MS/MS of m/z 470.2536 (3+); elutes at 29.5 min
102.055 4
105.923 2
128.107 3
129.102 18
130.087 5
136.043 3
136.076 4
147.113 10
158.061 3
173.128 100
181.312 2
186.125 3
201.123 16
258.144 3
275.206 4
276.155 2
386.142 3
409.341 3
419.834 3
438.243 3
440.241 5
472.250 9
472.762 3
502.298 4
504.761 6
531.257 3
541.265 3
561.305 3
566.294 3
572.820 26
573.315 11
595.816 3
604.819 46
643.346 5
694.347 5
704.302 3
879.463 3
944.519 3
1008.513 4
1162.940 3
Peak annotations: [(173.128, "a2"), (604.819, "y10^2"), (572.820, "y10-CH4SO^2"), (129.102, "y1-H2O"), (201.123, "b2"), (147.113, "y1"), (504.761, "y8^2"), (130.087, "y1-NH3"), (440.241, "y7^2"), (694.347, "y6"), (102.055, "imm(E)"), (1008.513, "y8"), (502.298, "y5-CH4SO"), (275.206, "y2"), (944.519, "y8-CH4SO"), (879.463, "y7"), (561.305, "y9^2"), (566.294, "y5"), (472.762, "y8-CH4SO^2"), (595.816, "y10-H2O^2")]
Match: SISLEK[+57.0215]QSGM[+15.9949]KK
ID confidence: fairly confident
Mods: carbamidomethylation on K6 and oxidation on M10; Formula: C58H105N17O21S; Precursor mass error: -0.1 ppm; Matched intensity: 79%; Cleavages seen: 8 of 11; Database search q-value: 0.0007; Protein match: Succinate/fumarate mitochondrial transporter (SFC1, P33303); Measured neutral mass: 1407.739 Da

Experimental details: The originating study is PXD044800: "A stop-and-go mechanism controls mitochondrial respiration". Sample source (organism): Saccharomyces cerevisiae. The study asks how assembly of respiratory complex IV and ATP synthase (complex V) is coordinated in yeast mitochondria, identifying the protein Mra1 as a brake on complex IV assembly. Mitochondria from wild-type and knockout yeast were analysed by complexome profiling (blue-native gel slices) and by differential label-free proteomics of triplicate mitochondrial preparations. Conditions of this sample: material: mitochondria. Proteolysis: trypsin. The experiment used Orbitrap Exploris 480 as its mass spectrometer.